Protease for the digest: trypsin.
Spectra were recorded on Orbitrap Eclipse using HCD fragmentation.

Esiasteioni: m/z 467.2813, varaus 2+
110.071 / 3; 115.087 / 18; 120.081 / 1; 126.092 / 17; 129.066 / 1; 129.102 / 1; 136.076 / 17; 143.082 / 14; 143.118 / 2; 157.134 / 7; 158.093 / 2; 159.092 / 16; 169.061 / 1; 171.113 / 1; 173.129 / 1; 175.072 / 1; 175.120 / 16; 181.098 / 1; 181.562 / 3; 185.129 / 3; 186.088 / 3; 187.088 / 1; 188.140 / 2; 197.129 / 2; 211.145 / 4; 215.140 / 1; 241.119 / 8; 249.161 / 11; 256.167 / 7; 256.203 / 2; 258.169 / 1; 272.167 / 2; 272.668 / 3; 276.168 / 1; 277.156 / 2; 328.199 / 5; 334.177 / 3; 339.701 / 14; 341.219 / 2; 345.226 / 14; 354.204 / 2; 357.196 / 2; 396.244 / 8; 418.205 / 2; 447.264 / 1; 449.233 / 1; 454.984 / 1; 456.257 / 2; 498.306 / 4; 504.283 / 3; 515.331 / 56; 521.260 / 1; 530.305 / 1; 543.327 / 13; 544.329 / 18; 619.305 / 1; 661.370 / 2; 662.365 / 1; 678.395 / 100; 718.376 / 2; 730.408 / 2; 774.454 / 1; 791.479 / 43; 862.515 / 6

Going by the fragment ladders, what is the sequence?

Charge 2+ and m/z 467.2813 put the neutral mass of the precursor at 932.548 Da.

y ions in order from the C-terminus, measured from water plus a proton (19.018):
y1 175.120: +156.102 = R
y 345.226: +170.106 = perhaps A + V, or G + L/I (order unknown)
y 515.331: +170.105 = perhaps A + V, or G + L/I (order unknown)
y 678.395: +163.064 = Y
y 791.479: +113.084 = L/I
y 862.515: +71.036 = A
MH+ minus the last y ion: 71.04 = A

b ladder, read from the N-terminal end, beginning with a proton (1.007):
b2 143.082: +142.075 = tentatively A + A
b3 256.167: +113.085 = L/I

Sequence with mass gaps: AALY<gap 170.105><gap 170.106>R. Any L could be I.

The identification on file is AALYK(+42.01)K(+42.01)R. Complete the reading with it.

170.105: K(+42.01), 170.106 by calculation
170.106: K(+42.01), 170.106 by calculation
Total: 932.544 Da calculated, 932.548 Da from the precursor.

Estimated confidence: fairly high
Labelled peaks:
- a_2, 115.09
- K(ac)-NH3 immonium, 126.09
- Y immonium, 136.08
- b_2, 143.08
- K(ac) immonium, 143.12
- internal AL-CO, 157.13
- y_1-NH3, 158.09
- y_1, 175.12
- internal AL, 185.13
- internal LY-CO, 249.16
- b_3, 256.17
- internal LY, 277.16
- y_2-NH3, 328.20
- internal YK(+42.01), 334.18
- y_4++, 339.70
- internal K(+42.01)K(+42.01), 341.22
- y_2, 345.23
- y_5++, 396.24
- internal LYK(+42.01), 447.26
- y_3-NH3, 498.31
- internal YK(+42.01)K(+42.01), 504.28
- y_3, 515.33
- y_4-NH3, 661.37
- y_4, 678.40
- y_5-NH3, 774.45
- y_5, 791.48
- y_6, 862.52